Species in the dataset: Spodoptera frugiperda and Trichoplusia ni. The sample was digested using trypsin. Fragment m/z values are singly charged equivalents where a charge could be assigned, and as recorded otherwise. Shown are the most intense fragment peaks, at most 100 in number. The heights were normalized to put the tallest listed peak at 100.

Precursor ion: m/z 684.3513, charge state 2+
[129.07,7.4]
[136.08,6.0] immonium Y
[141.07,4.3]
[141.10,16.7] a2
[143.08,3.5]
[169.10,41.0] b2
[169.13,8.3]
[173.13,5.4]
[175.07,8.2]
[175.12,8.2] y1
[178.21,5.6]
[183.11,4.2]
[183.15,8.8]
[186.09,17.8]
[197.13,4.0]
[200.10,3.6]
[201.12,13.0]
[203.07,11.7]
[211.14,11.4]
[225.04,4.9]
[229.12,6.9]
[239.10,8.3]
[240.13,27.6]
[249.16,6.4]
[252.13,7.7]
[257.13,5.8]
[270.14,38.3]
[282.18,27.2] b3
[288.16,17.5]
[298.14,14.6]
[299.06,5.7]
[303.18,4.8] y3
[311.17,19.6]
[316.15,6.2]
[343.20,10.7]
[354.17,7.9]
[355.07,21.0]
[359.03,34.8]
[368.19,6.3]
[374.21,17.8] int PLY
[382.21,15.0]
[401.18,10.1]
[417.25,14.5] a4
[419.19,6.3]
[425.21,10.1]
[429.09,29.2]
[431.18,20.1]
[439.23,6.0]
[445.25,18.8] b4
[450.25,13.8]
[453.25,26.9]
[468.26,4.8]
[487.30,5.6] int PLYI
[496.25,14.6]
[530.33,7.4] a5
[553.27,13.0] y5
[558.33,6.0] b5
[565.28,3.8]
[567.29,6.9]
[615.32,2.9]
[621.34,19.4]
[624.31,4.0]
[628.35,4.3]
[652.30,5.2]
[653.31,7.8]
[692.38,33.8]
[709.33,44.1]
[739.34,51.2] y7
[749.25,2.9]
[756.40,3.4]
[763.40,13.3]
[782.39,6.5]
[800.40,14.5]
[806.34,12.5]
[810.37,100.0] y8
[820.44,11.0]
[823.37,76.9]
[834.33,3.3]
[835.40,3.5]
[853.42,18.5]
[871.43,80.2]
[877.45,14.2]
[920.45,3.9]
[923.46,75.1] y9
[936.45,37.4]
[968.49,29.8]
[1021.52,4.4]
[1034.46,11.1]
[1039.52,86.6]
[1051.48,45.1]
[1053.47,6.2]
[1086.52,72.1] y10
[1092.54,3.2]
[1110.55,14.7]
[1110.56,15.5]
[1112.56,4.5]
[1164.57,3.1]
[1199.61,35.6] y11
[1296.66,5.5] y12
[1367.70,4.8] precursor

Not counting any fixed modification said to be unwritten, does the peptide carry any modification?
No modification to report.

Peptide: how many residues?
A total of 13 residues.

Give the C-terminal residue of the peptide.
Arginine, R.

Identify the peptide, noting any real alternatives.
APLYIAGESYAGR (99%)

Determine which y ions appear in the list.
y1, y3, y5, y7, y8, y9, y10, y11 and y12.

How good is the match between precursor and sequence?
Computed m/z 684.3513, giving 0.0 ppm error.

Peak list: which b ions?
b2, b3, b4 and b5.

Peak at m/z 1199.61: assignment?
The signal at m/z 1199.61 is annotated y11: the last 11 residues (LYIAGESYAGR), charge 1+.